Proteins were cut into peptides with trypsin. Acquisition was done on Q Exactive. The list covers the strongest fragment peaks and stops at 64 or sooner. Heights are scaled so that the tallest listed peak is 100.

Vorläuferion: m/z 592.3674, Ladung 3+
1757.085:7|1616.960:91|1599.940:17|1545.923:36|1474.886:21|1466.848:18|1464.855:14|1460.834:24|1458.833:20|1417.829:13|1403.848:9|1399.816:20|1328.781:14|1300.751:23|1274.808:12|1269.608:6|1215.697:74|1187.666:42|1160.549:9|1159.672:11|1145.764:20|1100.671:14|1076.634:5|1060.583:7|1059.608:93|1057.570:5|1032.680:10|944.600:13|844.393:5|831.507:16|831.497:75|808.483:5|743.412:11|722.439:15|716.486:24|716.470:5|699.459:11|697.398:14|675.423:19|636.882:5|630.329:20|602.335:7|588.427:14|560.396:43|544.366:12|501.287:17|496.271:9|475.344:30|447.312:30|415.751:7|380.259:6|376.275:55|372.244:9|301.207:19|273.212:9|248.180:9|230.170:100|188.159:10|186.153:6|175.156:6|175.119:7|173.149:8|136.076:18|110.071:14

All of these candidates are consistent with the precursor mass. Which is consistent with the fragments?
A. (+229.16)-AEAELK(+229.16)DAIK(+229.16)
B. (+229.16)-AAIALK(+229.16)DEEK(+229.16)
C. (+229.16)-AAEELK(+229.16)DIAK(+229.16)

Candidate C: (+229.16)-AAEELK(+229.16)DIAK(+229.16).

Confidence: firm, 99%
Labelled peaks:
whole tag 230.17
a1+ 273.21
b1+ 301.21
b2+ 372.24
y1+ 376.28
y2+ 447.31
b3+ 501.29
y3+ 560.40
a4+ 602.34
b4+ 630.33
y4+ 675.42
int LK(+229.16)DI 699.46
b5+ 743.41
y5+ 1032.68
b6+ 1100.67
y6+ 1145.76
b7+ 1215.70
y7+ 1274.81
b8+ 1328.78
b9+ 1399.82
y8+ 1403.85
y9+ 1474.89